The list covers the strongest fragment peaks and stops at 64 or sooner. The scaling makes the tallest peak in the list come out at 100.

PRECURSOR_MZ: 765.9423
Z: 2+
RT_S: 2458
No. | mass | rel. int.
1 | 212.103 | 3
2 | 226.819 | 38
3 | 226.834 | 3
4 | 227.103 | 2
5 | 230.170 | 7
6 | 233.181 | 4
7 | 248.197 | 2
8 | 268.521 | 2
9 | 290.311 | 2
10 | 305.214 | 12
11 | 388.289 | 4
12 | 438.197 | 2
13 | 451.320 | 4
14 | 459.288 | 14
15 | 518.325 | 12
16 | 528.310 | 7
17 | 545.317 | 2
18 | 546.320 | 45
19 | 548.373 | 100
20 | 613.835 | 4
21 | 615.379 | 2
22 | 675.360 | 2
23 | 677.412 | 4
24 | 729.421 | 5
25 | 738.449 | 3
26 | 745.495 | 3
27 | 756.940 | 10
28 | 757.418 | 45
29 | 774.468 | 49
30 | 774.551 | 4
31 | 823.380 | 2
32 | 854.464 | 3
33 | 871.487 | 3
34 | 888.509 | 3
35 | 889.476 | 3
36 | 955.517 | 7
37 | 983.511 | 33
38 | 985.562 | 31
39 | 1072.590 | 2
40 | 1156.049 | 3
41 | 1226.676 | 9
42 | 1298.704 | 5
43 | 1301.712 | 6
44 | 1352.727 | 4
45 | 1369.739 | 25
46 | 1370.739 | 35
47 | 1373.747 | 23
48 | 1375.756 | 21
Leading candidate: [TMTpro]-PGSPNPEPK[TMTpro]
Estimated confidence: 99%
PTMs: a TMTpro tag on the N-terminus and a TMTpro tag on K9
Calculated monoisotopic mass: 1529.8699 Da
Precursor mass error: +0.1 ppm
Explained intensity: 64%
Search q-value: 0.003
Protein match: Methyl-accepting chemotaxis protein (Bd3092, Q6MIQ9)
Location: 155-163
Organism: Bdellovibrio bacteriovorus
Peaks accounted for: int PN at 212.103; int PE at 227.103; cleaved tag at 305.214; int PNPE at 438.197; y1 at 451.320; b2 at 459.288; a3 at 518.325; b3-H2O at 528.310; b3 at 546.320; y2 at 548.373; y3 at 677.412; a5 at 729.421; precursor-H2O^2 at 756.940; b5 at 757.418; y4 at 774.468; b6 at 854.464; y5-NH3 at 871.487; y5 at 888.509; a7 at 955.517; b7 at 983.511; y6 at 985.562; y7 at 1072.590

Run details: Proteolysis was carried out with trypsin. Instrument for these spectra: Orbitrap Fusion Lumos.